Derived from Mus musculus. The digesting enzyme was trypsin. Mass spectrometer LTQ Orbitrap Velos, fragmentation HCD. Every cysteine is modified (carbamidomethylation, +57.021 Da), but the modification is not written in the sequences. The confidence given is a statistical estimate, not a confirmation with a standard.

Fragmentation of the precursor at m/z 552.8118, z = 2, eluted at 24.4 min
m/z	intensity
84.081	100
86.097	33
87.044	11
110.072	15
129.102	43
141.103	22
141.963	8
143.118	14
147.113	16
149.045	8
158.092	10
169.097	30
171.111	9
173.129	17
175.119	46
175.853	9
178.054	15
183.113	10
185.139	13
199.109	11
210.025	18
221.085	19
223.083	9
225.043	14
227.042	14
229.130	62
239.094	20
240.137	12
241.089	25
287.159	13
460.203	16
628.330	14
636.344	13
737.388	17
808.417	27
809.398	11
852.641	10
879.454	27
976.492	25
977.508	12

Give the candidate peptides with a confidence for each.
{"KPAATGTFGVR": "near certain, 99%"}

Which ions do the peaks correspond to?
{"Imm-K-NH3": 84.081, "y1": 175.119, "y8": 808.417, "y9": 879.454, "y10": 976.492, "y7": 737.388, "y6": 636.344, "y10 isotope": 977.508, "y1-NH3": 158.092}

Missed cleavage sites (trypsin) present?
It has none.

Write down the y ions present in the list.
y1, y6, y7, y8, y9 and y10.

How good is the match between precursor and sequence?
Using the theoretical m/z of 552.8116, one obtains an error of +0.3 ppm.